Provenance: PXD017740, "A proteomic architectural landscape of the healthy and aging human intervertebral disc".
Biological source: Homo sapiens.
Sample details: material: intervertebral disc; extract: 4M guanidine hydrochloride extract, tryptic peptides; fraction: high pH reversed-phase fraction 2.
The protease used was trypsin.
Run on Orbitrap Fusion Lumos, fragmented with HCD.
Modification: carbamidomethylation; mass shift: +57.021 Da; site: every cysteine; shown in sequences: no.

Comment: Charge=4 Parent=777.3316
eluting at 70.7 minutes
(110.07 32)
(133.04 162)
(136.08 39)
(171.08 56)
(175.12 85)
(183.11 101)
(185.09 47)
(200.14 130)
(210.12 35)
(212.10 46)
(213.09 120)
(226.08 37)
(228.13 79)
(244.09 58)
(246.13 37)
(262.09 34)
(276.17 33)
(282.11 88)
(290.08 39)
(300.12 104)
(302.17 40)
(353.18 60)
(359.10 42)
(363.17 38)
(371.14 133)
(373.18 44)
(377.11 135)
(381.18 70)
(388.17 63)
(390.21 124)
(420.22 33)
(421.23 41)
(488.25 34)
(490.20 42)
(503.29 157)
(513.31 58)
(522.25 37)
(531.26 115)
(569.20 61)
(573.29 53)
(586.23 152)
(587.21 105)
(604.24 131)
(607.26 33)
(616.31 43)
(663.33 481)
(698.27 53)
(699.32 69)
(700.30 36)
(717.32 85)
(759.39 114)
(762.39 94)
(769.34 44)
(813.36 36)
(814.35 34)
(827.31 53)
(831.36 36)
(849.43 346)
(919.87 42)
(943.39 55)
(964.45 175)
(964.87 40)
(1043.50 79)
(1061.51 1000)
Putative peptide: QVCTDINECETGQHNCVPN[Deamidated]SVCINTR
How sure: 99%
Lower-ranked matches: none found
Modified residues: deamidation on N19
Intensity explained: 79%
Backbone bonds with an ion: 13 of 25
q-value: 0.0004
Source protein: Cartilage oligomeric matrix protein (COMP, P49747)
Protein positions: 176-201
Species: Homo sapiens
Stretches of unproven order: Q1-V2, T4-D5, N7-V17
Fragment ions: 175.12 y1, 276.17 y2, 390.21 y3, 503.29 y4, 663.33 y5, 762.39 y6, 849.43 y7, 964.45 y8, 1061.51 y9, 531.26 y9 2+, 228.13 b2, 388.17 b3, 604.24 b5, 717.32 b6, 373.18 y3-NH3, 1043.50 y9-H2O, 522.25 y9-H2O 2+, 210.12 b2-H2O, 371.14 b3-NH3, 586.23 b5-H2O, 587.21 b5-NH3, 699.32 b6-H2O, 700.30 b6-NH3, 813.36 b7-H2O, 964.87 b16-H2O 2+, 200.14 a2, 185.09 internal PN[Deamidated]-CO, 213.09 internal PN[Deamidated], 226.08 internal NE-H2O, 244.09 internal NE, 262.09 internal CT, 282.11 internal PN[Deamidated]S-H2O, 290.08 internal EC, 300.12 internal PN[Deamidated]S, 359.10 internal CTD-H2O, 377.11 internal CTD, 490.20 internal CTDI, 110.07 imm(H), 133.04 imm(C(cam))